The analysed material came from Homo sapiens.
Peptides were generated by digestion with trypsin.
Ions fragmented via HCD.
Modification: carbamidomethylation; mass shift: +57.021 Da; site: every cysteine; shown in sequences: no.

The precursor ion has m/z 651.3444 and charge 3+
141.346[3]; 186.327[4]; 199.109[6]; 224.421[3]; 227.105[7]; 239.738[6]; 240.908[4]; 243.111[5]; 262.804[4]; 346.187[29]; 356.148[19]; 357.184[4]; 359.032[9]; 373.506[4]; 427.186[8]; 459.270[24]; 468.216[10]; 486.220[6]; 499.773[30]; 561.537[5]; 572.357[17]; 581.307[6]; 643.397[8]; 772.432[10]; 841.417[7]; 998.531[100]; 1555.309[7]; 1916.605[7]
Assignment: EIQDINQLPEEALLGNR
Certainty: 0.99
Theoretical neutral mass: 1951.0011 Da; Intensity explained: 83%; Protein match: snRNA-activating protein complex subunit 4 (SNAPC4, Q5SXM2); Position in protein: 241-257; Neutral mass: 1951.011 Da; Residues whose order the peaks leave open: E1-D4, I5-Q7, P9-E10, G15-R17
Peak labels: 346.187 y3+, 459.270 y4+, 572.357 y5+, 643.397 y6+, 772.432 y7+, 998.531 y9+, 499.773 y9++, 486.220 b4+, 841.417 b7+, 468.216 b4-H2O+, 581.307 b5-H2O+, 199.109 int. PE-CO, 227.105 int. PE, 243.111 int. NQ, 356.148 int. PEE, 427.186 int. PEEA